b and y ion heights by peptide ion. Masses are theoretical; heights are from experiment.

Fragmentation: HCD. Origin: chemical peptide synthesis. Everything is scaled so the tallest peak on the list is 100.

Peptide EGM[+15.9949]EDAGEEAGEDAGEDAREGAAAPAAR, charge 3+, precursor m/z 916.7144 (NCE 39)
```
  [175.119, 34%] (y1)
  [187.071, 24%] (b2)
  [246.156, 4%] (y2)
  [317.193, 2%] (y3)
  [334.107, 13%] (b3)
  [414.246, 23%] (y4)
  [463.149, 4%] (b4)
  [485.283, 11%] (y5)
  [520.783, 100%] (y11²⁺)
  [556.320, 8%] (y6)
  [578.297, 12%] (y12²⁺)
  [642.818, 2%] (y13²⁺)
  [649.213, 1%] (b6)
  [671.329, 8%] (y14²⁺)
  [684.379, 17%] (y8)
  [706.847, 53%] (y15²⁺)
  [764.361, 10%] (y16²⁺)
  [813.421, 11%] (y9)
  [828.882, 2%] (y17²⁺)
  [857.393, 16%] (y18²⁺)
  [892.912, 15%] (y19²⁺)
  [957.433, 9%] (y20²⁺)
  [1021.954, 3%] (y21²⁺)
  [1040.560, 3%] (y11)
  [1050.465, 15%] (y22²⁺)
  [1085.983, 8%] (y23²⁺)
  [1143.497, 4%] (y24²⁺)
  [1155.587, 1%] (y12)
  [1208.018, 1%] (y25²⁺)
```

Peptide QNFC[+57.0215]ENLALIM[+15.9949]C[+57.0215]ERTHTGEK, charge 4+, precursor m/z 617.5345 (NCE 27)
```
  [147.113, 7%] (y1)
  [390.177, 6%] (b3)
  [422.185, 7%] (y10³⁺)
  [434.225, 3%] (y4)
  [459.880, 7%] (y11³⁺)
  [497.575, 12%] (y12³⁺)
  [521.254, 4%] (y13³⁺)
  [550.208, 6%] (b4)
  [559.256, 5%] (y9²⁺)
  [596.963, 4%] (y15³⁺)
  [632.774, 22%] (y10²⁺)
  [672.331, 6%] (y6)
  [679.250, 6%] (b5)
  [689.316, 56%] (y11²⁺)
  [693.320, 6%] (y17³⁺)
  [745.858, 100%] (y12²⁺)
  [781.377, 78%] (y13²⁺)
  [793.293, 30%] (b6)
  [837.919, 10%] (y14²⁺)
  [894.940, 5%] (y15²⁺)
  [906.377, 5%] (b7)
  [977.415, 4%] (b8)
```

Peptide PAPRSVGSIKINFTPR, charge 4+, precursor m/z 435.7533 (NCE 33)
```
  [169.097, 36%] (b2)
  [175.119, 23%] (y1)
  [255.145, 13%] (b5²⁺)
  [272.172, 20%] (y2)
  [373.219, 22%] (y3)
  [438.259, 17%] (y7²⁺)
  [520.288, 48%] (y4)
  [524.639, 87%] (y14³⁺)
  [548.318, 50%] (y15³⁺)
  [616.362, 14%] (y11²⁺)
  [634.331, 100%] (y5)
  [747.415, 59%] (y6)
  [752.405, 13%] (b8)
  [865.489, 10%] (b9)
  [875.510, 11%] (y7)
```

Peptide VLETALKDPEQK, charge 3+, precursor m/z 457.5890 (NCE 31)
```
  [147.113, 42%] (y1)
  [213.160, 25%] (b2)
  [275.171, 21%] (y2)
  [372.698, 4%] (y6²⁺)
  [404.214, 5%] (y3)
  [429.240, 13%] (y7²⁺)
  [464.759, 11%] (y8²⁺)
  [501.267, 100%] (y4)
  [515.282, 27%] (y9²⁺)
  [579.804, 44%] (y10²⁺)
  [616.294, 22%] (y5)
  [636.346, 45%] (y11²⁺)
  [744.389, 28%] (y6)
  [857.473, 17%] (y7)
  [928.510, 9%] (y8)
  [1029.557, 10%] (y9)
```

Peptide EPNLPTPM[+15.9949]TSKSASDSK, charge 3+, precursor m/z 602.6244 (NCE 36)
```
  [147.113, 10%] (y1)
  [227.103, 2%] (b2)
  [234.145, 41%] (y2)
  [341.146, 5%] (b3)
  [349.172, 1%] (y3)
  [436.204, 8%] (y4)
  [507.241, 2%] (y5)
  [529.245, 6%] (y10²⁺)
  [577.772, 100%] (y11²⁺)
  [594.273, 14%] (y6)
  [628.295, 14%] (y12²⁺)
  [676.822, 18%] (y13²⁺)
  [722.368, 4%] (y7)
  [733.364, 3%] (y14²⁺)
  [809.400, 10%] (y8)
  [910.448, 20%] (y9)
  [1057.483, 5%] (y10)
  [1154.536, 15%] (y11)
```

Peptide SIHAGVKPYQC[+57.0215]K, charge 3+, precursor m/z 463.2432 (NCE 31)
```
  [147.113, 24%] (y1)
  [201.123, 17%] (b2)
  [307.143, 32%] (y2)
  [338.182, 36%] (b3)
  [348.163, 76%] (y5²⁺)
  [409.219, 15%] (b4)
  [412.210, 14%] (y6²⁺)
  [435.202, 16%] (y3)
  [466.241, 50%] (b5)
  [490.255, 24%] (y8²⁺)
  [525.774, 70%] (y9²⁺)
  [565.309, 29%] (b6)
  [594.303, 83%] (y10²⁺)
  [598.265, 28%] (y4)
  [695.318, 100%] (y5)
  [823.413, 11%] (y6)
  [979.503, 11%] (y8)
  [1050.540, 5%] (y9)
```

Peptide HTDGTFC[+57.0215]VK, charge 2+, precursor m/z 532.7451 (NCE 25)
```
  [147.113, 40%] (y1)
  [239.114, 54%] (b2)
  [246.181, 6%] (y2)
  [354.141, 6%] (b3)
  [410.158, 6%] (b7²⁺)
  [659.278, 7%] (b6)
  [711.349, 28%] (y6)
  [819.309, 20%] (b7)
  [826.376, 94%] (y7)
  [918.377, 24%] (b8)
  [927.424, 100%] (y8)
```

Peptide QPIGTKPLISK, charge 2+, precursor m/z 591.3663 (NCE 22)
```
  [147.113, 40%] (y1)
  [226.119, 12%] (b2)
  [234.145, 100%] (y2)
  [339.203, 24%] (b3)
  [347.229, 12%] (y3)
  [422.269, 28%] (y8²⁺)
  [478.811, 56%] (y9²⁺)
  [518.313, 36%] (b10²⁺)
  [527.337, 54%] (y10²⁺)
  [557.366, 38%] (y5)
  [685.461, 29%] (y6)
  [786.508, 16%] (y7)
  [843.530, 47%] (y8)
  [948.588, 14%] (b9)
  [956.614, 36%] (y9)
```

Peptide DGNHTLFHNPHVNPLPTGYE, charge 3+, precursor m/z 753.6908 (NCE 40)
```
  [148.060, 100%] (y1)
  [311.124, 50%] (y2)
  [424.158, 24%] (b4)
  [461.712, 10%] (b8²⁺)
  [518.733, 40%] (b9²⁺)
  [525.205, 28%] (b5)
  [566.246, 24%] (y5)
  [567.260, 19%] (b10²⁺)
  [635.789, 41%] (b11²⁺)
  [638.289, 30%] (b6)
  [685.323, 21%] (b12²⁺)
  [742.345, 94%] (b13²⁺)
  [785.358, 29%] (b7)
  [790.871, 19%] (b14²⁺)
  [922.417, 21%] (b8)
  [1036.459, 49%] (b9)
  [1270.571, 7%] (b11)
```

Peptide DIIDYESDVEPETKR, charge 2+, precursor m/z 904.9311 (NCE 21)
```
  [175.119, 18%] (y1)
  [229.118, 26%] (b2)
  [342.202, 12%] (b3)
  [457.229, 30%] (b4)
  [620.293, 23%] (b5)
  [630.357, 100%] (y5)
  [676.820, 73%] (y11²⁺)
  [734.334, 55%] (y12²⁺)
  [749.335, 27%] (b6)
  [759.400, 51%] (y6)
  [790.876, 78%] (y13²⁺)
  [836.367, 14%] (b7)
  [847.418, 21%] (y14²⁺)
  [858.468, 44%] (y7)
  [951.394, 24%] (b8)
  [973.495, 23%] (y8)
  [1050.463, 33%] (b9)
  [1060.527, 58%] (y9)
  [1179.505, 45%] (b10)
  [1189.570, 46%] (y10)
  [1352.633, 20%] (y11)
  [1467.660, 34%] (y12)
```

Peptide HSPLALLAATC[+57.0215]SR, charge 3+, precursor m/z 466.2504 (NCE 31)
```
  [175.119, 15%] (y1)
  [225.098, 20%] (b2)
  [253.640, 2%] (b5²⁺)
  [262.118, 4%] (y4²⁺)
  [262.151, 7%] (y2)
  [297.637, 2%] (y5²⁺)
  [310.182, 8%] (b6²⁺)
  [366.724, 9%] (b7²⁺)
  [389.697, 1%] (y7²⁺)
  [402.242, 3%] (b8²⁺)
  [422.182, 16%] (y3)
  [435.235, 8%] (b4)
  [506.272, 59%] (b5)
  [523.229, 48%] (y4)
  [594.266, 80%] (y5)
  [619.356, 97%] (b6)
  [665.304, 100%] (y6)
  [732.440, 18%] (b7)
  [778.388, 22%] (y7)
  [803.477, 4%] (b8)
  [891.472, 1%] (y8)
```

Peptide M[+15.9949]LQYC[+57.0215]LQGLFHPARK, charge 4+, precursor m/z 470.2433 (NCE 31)
```
  [147.113, 17%] (y1)
  [236.156, 2%] (y4²⁺)
  [261.127, 14%] (b2)
  [304.685, 20%] (y5²⁺)
  [374.251, 2%] (y3)
  [378.219, 17%] (y6²⁺)
  [389.185, 53%] (b3)
  [434.761, 8%] (y7²⁺)
  [463.272, 91%] (y8²⁺)
  [471.304, 100%] (y4)
  [527.301, 27%] (y9²⁺)
  [552.249, 34%] (b4)
  [583.843, 25%] (y10²⁺)
  [608.363, 28%] (y5)
  [663.859, 3%] (y11²⁺)
  [712.279, 22%] (b5)
  [755.431, 28%] (y6)
  [868.515, 2%] (y7)
  [925.537, 9%] (y8)
```

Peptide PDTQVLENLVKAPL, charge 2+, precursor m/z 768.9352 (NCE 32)
```
  [132.102, 1%] (y1)
  [213.087, 14%] (b2)
  [229.155, 100%] (y2)
  [300.192, 17%] (y3)
  [314.135, 11%] (b3)
  [428.287, 16%] (y4)
  [442.193, 22%] (b4)
  [442.266, 2%] (y8²⁺)
  [527.355, 4%] (y5)
  [541.262, 21%] (b5)
  [640.439, 1%] (y6)
  [654.346, 8%] (b6)
  [654.862, 6%] (b12²⁺)
  [703.388, 1%] (b13²⁺)
  [754.482, 1%] (y7)
  [783.388, 6%] (b7)
  [883.525, 2%] (y8)
  [897.431, 8%] (b8)
  [996.609, 4%] (y9)
  [1010.515, 13%] (b9)
  [1095.677, 2%] (y10)
  [1109.584, 6%] (b10)
  [1223.736, 1%] (y11)
  [1237.679, 2%] (b11)
  [1308.716, 10%] (b12)
  [1324.783, 1%] (y12)
  [1439.810, 1%] (y13)
```